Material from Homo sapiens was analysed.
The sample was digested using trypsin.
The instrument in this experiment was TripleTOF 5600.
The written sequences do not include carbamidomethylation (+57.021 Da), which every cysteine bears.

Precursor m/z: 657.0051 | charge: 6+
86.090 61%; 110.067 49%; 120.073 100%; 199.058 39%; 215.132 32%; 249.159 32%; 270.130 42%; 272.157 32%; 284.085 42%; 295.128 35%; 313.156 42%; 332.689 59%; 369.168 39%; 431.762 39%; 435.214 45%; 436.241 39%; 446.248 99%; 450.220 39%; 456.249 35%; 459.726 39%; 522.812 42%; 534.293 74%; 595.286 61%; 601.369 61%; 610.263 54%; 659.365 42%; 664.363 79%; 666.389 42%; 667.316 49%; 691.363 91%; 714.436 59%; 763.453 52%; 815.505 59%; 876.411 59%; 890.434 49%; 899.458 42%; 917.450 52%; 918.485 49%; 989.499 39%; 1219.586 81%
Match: SIKPTHVVVTLEDGIIGCIHASHILDDVPEGTSPTTK
Conf.: 0.60
Neutral mass: 3935.987 Da
Matched peaks: y7+ at 691.363, y9+ +PE at 917.450, b6++ at 332.689, b7+ +V at 763.453, b8++ +V at 431.762, y9-H2O+ at 899.458, y9-H2O++ at 450.220, b10-H2O++ at 522.812